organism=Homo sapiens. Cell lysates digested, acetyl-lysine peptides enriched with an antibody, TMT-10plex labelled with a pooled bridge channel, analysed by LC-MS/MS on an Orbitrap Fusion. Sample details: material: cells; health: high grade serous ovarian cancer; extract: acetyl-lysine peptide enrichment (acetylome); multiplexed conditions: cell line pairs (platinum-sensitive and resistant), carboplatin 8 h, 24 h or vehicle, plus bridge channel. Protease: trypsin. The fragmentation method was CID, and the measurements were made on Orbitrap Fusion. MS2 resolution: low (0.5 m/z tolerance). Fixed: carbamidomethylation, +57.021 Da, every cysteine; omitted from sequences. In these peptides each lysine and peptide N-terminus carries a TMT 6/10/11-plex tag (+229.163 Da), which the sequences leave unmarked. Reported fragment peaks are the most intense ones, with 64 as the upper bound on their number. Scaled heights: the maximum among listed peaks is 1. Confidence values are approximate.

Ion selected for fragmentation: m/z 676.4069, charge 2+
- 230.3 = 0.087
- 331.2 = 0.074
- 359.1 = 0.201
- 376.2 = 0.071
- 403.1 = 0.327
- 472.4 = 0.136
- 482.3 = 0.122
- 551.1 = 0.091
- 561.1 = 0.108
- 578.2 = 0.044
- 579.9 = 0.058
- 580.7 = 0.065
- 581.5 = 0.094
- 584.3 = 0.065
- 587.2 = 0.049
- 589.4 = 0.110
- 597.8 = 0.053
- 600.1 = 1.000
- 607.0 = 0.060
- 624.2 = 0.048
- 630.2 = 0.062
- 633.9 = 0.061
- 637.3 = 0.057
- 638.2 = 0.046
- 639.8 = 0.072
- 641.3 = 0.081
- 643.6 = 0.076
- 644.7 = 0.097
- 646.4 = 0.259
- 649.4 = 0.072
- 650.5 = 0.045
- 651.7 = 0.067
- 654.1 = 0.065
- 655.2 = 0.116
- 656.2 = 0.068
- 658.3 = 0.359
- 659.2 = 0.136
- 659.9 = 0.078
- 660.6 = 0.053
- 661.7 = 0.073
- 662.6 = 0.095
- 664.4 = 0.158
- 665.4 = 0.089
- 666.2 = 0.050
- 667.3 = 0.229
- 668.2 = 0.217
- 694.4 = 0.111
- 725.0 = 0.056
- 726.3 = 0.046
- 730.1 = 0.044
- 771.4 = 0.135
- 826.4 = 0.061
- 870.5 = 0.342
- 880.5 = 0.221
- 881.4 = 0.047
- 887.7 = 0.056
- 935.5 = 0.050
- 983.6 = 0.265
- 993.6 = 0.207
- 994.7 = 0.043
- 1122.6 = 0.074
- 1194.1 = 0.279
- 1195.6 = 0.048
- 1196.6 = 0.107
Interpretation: ELWLVIHGR [almost certain, 99%]
PTMs: only the fixed ones
Formula: C61[13C]4H103N16[15N]O14
Monoisotopic mass: 1350.7975 Da
Matched intensity: 38%
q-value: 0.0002
Source protein: Cytochrome b5 type B (CYB5B, O43169)
Residues whose order the peaks leave open: none
Explained peaks:
331.2,a1
359.1,b1
472.4,b2
482.3,y4
561.1,b7^2
581.5,y5
589.4,b8^2
658.3,b3
659.2,b3 M+1
667.3,precursor-H2O^2
694.4,y6
771.4,b4
870.5,b5
880.5,y7
881.4,y7 M+1
983.6,b6
993.6,y8
994.7,y8 M+1